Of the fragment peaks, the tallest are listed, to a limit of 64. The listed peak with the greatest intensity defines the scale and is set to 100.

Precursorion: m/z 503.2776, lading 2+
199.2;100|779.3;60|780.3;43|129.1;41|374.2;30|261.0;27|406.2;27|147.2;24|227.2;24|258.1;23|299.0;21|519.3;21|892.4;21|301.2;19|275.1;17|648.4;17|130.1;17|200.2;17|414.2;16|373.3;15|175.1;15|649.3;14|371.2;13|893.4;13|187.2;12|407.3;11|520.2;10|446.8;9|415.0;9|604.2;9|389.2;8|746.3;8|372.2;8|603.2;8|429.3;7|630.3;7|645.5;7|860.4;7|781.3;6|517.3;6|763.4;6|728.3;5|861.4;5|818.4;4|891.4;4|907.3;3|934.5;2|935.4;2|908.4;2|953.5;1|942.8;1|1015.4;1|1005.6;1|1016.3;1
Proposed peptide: IIMEIMQK 0.99
Share of listed intensity explained: 51%; Order taken from the database: none
Peak identities:
m/z 129.1: y1-18
m/z 147.2: y1
m/z 199.2: a2
m/z 227.2: b2
m/z 258.1: y2-17
m/z 275.1: y2
m/z 389.2: y3-17
m/z 406.2: y3
m/z 446.8: y7(2+)
m/z 519.3: y4
m/z 630.3: y5-18
m/z 648.4: y5
m/z 779.3: y6
m/z 892.4: y7
m/z 893.4: y7 M+1

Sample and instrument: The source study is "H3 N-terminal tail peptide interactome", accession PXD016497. Species: Xenopus laevis. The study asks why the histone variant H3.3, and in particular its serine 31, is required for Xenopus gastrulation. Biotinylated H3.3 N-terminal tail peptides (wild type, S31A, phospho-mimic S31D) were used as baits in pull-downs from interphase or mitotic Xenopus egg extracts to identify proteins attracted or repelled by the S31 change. Conditions of this sample: material: egg extract; extract: biotinylated H3.3 N-terminal tail peptide pull-down, streptavidin beads. Proteins were cut into peptides with trypsin. MS instrument: Orbitrap Fusion | fragmentation: HCD. Fragments were measured at unit resolution, so match them within 0.5 m/z.